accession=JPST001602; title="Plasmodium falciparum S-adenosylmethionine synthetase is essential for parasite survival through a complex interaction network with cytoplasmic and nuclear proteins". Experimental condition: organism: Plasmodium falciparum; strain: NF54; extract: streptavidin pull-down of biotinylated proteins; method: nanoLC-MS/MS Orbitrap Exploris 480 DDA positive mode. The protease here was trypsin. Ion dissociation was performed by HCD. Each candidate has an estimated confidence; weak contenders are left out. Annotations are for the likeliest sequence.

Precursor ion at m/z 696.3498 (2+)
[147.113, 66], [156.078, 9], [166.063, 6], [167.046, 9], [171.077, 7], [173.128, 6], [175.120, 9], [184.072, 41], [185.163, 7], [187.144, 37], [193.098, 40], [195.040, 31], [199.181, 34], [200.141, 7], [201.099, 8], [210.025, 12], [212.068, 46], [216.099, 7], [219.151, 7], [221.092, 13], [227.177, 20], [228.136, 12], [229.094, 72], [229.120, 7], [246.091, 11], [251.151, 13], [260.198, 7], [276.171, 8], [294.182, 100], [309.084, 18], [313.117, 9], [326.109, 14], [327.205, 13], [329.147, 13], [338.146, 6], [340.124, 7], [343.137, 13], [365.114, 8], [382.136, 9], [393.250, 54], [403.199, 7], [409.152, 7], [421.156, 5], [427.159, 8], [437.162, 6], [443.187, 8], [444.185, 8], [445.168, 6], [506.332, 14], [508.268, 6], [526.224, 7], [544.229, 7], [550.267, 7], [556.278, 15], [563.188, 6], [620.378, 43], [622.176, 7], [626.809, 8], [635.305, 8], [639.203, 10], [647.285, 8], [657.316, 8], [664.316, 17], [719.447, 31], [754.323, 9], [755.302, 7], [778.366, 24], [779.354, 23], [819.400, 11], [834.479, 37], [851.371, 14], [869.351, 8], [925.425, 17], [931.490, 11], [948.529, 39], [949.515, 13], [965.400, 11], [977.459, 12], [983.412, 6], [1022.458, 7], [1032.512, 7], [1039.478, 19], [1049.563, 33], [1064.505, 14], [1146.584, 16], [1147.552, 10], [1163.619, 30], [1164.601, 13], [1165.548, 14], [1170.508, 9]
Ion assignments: 147.113 = y1+ | 294.182 = y2+ | 393.250 = y3+ | 506.332 = y4+ | 620.378 = y5+ | 719.447 = y6+ | 834.479 = y7+ | 1049.563 = y9+ | 229.094 = b2+ | 343.137 = b3+ | 444.185 = b4+ | 276.171 = y2-H2O+ | 931.490 = y8-NH3+ | 1146.584 = y10-NH3+ | 212.068 = b2-NH3+ | 326.109 = b3-NH3+ | 427.159 = b4-NH3+ | 755.302 = b7-NH3+ | 201.099 = a2+ | 200.141 = internal-NI-CO | 216.099 = internal-NT | 228.136 = internal-NI | 327.205 = internal-VNI | 329.147 = internal-NDV | 443.187 = internal-NDVN | 445.168 = internal-NTND
Candidate sequences: {"NNNTNDVNIVFK": 0.99}
Mods: none
Intensity explained: 44%
Bonds covered: 10 of 11
Residues the ladder does not order: none